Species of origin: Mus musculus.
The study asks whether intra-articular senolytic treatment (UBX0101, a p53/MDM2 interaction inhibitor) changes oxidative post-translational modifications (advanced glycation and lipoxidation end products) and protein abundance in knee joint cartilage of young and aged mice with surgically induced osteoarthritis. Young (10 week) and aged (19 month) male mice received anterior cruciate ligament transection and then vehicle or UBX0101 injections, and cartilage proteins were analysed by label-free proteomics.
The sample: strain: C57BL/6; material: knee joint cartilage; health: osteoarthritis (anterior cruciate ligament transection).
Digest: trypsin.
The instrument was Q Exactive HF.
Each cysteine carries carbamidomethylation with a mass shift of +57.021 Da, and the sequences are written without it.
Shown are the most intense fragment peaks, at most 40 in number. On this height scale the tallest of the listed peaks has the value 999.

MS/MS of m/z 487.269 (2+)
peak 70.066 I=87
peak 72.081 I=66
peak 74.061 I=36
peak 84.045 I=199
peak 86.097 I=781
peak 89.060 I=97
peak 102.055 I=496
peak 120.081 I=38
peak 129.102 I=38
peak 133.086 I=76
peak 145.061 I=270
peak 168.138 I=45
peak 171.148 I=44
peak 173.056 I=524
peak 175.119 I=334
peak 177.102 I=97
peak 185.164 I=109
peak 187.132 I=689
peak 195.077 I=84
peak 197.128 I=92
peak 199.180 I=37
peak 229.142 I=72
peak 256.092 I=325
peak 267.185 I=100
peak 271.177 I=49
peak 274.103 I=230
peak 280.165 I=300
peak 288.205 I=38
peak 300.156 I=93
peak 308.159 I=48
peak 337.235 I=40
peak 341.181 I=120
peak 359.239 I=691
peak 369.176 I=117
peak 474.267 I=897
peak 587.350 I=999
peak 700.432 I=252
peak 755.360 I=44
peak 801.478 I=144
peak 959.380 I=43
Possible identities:
  [+43.0058]-ETLLDAIR	probable
PTMs: carbamylation on the N-terminus
Elemental formula: C41H72N12O15
Matched intensity: 73%
Bond coverage: 7 of 7
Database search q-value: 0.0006
Protein: Collagen alpha-1(XIV) chain (Col14a1, Q80X19)
Protein's organism: Mus musculus
Explained peaks:
peak 70.066 I=87 <?>
peak 72.081 I=66 <?>
peak 74.061 I=36 <imm. T>
peak 84.045 I=199 <imm. E-H2O>
peak 86.097 I=781 <imm. L/I>
peak 89.060 I=97 <?>
peak 102.055 I=496 <imm. E>
peak 120.081 I=38 <?>
peak 129.102 I=38 <?>
peak 133.086 I=76 <?>
peak 145.061 I=270 <a1>
peak 168.138 I=45 <?>
peak 171.148 I=44 <?>
peak 173.056 I=524 <b1>
peak 175.119 I=334 <y1>
peak 177.102 I=97 <?>
peak 185.164 I=109 <?>
peak 187.132 I=689 <?>
peak 195.077 I=84 <?>
peak 197.128 I=92 <?>
peak 199.180 I=37 <?>
peak 229.142 I=72 <?>
peak 256.092 I=325 <b2-H2O>
peak 267.185 I=100 <?>
peak 271.177 I=49 <y2-NH3>
peak 274.103 I=230 <b2>
peak 280.165 I=300 <?>
peak 288.205 I=38 <y2>
peak 300.156 I=93 <int. LDA>
peak 308.159 I=48 <?>
peak 337.235 I=40 <?>
peak 341.181 I=120 <?>
peak 359.239 I=691 <y3>
peak 369.176 I=117 <b3-H2O>
peak 474.267 I=897 <y4>
peak 587.350 I=999 <y5>
peak 700.432 I=252 <y6>
peak 755.360 I=44 <?>
peak 801.478 I=144 <y7>
peak 959.380 I=43 <?>